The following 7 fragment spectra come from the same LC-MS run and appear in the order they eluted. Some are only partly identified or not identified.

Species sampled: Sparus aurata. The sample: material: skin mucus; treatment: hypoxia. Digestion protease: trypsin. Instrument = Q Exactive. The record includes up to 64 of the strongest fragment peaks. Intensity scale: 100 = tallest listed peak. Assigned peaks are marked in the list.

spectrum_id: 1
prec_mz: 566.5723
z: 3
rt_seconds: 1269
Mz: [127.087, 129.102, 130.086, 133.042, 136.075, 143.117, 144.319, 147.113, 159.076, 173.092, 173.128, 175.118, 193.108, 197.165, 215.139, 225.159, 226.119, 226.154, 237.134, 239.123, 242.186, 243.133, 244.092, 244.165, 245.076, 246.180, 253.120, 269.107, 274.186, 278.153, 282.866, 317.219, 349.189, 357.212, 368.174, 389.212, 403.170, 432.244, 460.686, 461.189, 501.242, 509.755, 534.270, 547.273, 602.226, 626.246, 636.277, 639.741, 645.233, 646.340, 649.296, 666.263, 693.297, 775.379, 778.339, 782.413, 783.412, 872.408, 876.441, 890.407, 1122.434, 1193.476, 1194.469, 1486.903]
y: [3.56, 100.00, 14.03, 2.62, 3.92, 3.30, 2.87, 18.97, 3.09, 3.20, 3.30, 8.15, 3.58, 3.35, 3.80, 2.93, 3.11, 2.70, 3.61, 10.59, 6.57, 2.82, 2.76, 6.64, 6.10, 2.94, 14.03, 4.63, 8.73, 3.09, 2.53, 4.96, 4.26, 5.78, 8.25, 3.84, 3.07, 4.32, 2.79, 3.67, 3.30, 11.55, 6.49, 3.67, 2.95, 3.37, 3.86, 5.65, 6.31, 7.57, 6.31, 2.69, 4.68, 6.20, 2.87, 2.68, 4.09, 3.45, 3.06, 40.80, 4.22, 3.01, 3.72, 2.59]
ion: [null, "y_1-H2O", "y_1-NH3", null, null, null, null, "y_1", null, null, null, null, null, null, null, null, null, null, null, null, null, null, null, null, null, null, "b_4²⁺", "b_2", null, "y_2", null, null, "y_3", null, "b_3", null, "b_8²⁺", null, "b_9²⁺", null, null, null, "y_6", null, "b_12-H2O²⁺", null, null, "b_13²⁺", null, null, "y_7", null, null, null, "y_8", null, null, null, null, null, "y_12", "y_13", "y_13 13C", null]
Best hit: HMVHAGGDDEDGGAAMK, 0.99
Modified residues: none | Calculated monoisotopic mass: 1696.6934 Da | Precursor error: +1.0 ppm | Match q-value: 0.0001 | From protein: Kinesin family member 13B (KIF13B, A0A671XLT9) | Organism: Sparus aurata
Probably mixed in: LKDEVDDAVK (2+, m/z 566.30): 242.186: b_2, 246.180: y_2, 317.219: y_3, 357.212: b_3, 432.244: y_4, 547.273: y_5, 646.340: y_6, 775.379: y_7, 890.407: y_8

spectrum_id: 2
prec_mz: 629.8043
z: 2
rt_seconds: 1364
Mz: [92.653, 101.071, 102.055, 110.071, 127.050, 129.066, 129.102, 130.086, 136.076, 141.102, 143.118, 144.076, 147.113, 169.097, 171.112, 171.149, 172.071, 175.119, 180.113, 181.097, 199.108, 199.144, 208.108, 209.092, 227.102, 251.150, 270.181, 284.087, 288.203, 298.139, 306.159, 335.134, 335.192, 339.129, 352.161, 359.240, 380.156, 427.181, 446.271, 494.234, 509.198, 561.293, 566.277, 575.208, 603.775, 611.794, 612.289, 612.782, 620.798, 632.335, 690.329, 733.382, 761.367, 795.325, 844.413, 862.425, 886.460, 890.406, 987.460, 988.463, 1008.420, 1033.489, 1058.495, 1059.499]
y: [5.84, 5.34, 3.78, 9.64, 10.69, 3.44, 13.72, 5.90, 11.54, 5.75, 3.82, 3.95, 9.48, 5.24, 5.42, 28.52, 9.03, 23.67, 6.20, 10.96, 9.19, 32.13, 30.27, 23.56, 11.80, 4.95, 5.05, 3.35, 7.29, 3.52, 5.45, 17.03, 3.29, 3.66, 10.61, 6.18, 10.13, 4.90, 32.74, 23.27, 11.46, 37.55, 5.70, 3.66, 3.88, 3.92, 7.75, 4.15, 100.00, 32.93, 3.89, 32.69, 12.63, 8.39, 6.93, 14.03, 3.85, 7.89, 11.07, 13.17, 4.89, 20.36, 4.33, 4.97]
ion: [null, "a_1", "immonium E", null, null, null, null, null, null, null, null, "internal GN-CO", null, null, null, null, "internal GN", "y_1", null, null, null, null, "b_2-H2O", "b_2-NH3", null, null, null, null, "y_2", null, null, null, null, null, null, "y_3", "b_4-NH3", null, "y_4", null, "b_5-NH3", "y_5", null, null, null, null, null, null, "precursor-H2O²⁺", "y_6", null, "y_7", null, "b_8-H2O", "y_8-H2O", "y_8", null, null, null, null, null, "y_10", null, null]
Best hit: QPGNETADSALR, 0.99
Modified residues: none | Calculated monoisotopic mass: 1257.5949 Da | Precursor error: -0.7 ppm | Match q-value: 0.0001 | From protein: Prefoldin subunit 3 (VBP1, A0A671VWW1) | Organism: Sparus aurata
Probably mixed in: VVAPEAEPESTK (2+, m/z 628.82): 147.113: y_1, 199.144: b_2, 270.181: b_3, 335.192: y_3, 690.329: y_6, 761.367: y_7, 890.406: y_8, 987.460: y_9, 1058.495: y_10

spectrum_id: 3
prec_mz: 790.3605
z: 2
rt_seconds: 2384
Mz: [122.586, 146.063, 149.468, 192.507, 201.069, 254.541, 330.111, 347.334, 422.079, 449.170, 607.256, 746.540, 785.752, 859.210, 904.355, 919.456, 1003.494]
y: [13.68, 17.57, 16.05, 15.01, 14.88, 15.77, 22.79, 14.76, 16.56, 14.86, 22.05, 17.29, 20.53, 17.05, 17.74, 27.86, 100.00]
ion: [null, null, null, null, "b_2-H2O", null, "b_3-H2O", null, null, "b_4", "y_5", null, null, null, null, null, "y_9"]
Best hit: MSETQPSIVSDEEK, 0.60

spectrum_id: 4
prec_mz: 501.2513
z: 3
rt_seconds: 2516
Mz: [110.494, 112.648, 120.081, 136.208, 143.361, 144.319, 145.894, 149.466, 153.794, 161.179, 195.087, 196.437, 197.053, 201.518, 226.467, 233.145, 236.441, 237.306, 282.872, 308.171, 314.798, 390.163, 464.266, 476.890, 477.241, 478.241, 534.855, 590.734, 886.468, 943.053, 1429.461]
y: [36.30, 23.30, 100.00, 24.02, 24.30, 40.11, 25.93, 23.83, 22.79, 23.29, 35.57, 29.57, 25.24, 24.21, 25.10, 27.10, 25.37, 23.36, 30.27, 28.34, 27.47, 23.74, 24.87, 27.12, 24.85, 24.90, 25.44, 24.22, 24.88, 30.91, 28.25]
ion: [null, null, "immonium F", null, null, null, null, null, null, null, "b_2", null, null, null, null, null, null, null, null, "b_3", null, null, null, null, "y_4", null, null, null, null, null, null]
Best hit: GHIVVDEFQNTSR, 0.90
Modified residues: none | Calculated monoisotopic mass: 1500.7321 Da | Precursor error: -0.0 ppm | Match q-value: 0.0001

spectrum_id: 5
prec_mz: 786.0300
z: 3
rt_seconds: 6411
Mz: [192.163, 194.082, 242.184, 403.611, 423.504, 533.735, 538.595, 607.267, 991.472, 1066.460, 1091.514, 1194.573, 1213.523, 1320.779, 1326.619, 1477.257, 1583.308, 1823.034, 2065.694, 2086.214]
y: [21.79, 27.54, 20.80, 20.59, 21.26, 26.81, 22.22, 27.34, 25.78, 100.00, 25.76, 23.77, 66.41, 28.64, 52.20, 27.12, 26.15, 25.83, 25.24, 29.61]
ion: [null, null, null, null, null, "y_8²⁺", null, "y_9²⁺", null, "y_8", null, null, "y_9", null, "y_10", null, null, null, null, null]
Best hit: TSGNVDDDLIIFPDDC(cam)EFKR, 0.60

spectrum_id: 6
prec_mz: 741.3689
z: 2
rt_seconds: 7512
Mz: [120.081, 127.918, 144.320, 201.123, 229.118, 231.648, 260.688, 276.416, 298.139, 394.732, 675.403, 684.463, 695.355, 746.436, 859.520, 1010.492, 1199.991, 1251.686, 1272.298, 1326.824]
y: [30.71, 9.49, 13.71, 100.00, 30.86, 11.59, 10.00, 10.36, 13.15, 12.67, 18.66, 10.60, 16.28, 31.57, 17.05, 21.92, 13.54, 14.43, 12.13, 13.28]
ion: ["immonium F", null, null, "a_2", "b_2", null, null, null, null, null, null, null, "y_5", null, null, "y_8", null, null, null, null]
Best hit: EVGSVSDIIFEMR, 0.90
Modified residues: none | Calculated monoisotopic mass: 1480.7232 Da | Precursor error: +0.0 ppm | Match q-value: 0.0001 | From protein: Clustered mitochondria protein homolog (si:ch211-166a6.5, A0A671VX12) | Organism: Sparus aurata

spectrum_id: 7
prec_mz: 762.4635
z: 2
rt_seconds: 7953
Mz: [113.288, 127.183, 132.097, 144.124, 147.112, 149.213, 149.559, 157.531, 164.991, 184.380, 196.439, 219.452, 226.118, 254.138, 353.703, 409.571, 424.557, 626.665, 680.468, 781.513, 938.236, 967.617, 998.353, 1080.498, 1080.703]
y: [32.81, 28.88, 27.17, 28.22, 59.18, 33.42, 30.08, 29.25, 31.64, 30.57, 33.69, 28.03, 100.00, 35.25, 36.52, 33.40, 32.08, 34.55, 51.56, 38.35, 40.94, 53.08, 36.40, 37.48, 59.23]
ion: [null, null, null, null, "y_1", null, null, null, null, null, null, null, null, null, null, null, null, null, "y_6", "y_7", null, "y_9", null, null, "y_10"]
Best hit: AFPQLSVTPPLLLK, 0.90
Modified residues: none | Calculated monoisotopic mass: 1522.9123 Da | Precursor error: +0.1 ppm | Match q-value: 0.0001 | From protein: UBC core domain-containing protein (LOC115589783, A0A671TNC2) | Organism: Sparus aurata